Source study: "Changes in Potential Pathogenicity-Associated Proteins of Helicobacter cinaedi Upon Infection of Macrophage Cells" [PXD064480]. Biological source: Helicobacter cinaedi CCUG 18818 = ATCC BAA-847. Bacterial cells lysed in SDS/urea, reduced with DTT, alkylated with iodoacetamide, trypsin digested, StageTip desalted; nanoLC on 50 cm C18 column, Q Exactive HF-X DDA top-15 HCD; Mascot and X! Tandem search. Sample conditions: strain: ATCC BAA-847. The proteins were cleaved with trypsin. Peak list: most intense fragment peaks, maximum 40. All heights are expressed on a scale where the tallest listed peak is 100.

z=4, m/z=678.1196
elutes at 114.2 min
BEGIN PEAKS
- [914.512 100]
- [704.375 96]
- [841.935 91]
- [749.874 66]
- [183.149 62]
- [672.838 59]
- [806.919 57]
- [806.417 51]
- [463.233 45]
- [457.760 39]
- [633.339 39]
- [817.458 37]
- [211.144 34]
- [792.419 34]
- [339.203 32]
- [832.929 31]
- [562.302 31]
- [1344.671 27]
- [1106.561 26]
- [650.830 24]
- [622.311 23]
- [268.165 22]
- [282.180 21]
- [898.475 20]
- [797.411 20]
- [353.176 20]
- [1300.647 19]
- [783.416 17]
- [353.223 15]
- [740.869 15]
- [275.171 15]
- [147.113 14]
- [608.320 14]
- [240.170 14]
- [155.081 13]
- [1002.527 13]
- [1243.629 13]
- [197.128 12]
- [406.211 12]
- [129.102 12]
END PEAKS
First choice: AFRLPVGYSDHTPGIAIPLAAVGMGAK, 99%
Mods: none
Formula: C124H197N33O33S
Calculated monoisotopic mass: 2708.4472 Da
Precursor mass error: +0.8 ppm
Bonds covered: 15 of 26
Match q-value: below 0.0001
Source protein: N-acetylneuraminate synthase (neuB, A0AAI8MNA6)
Location: 196-222
Organism: Helicobacter cinaedi
Precursor neutral mass: 2708.449 Da
Annotated peaks: 914.512 is y10 | 704.375 is y8 | 841.935 is b16++ | 749.874 is b14++ | 183.149 is LP-CO internal | 672.838 is b12++ | 806.919 is b15++ isotope | 806.417 is b15++ | 463.233 is y5 | 457.760 is y10++ | 633.339 is y7 | 817.458 is y9 | 211.144 is LP internal | 339.203 is PGIA internal | 832.929 is b16-H2O++ | 562.302 is y6 | 1344.671 is b12 | 1106.561 is b10 | 622.311 is b11++ | 268.165 is PGI internal | 282.180 is AIP internal | 898.475 is b17++ | 797.411 is b15-H2O++ | 740.869 is b14-H2O++ | 275.171 is y3 | 147.113 is y1 | 155.081 is PG internal | 1243.629 is b11 | 197.128 is PV internal | 406.211 is y4 | 129.102 is y1-H2O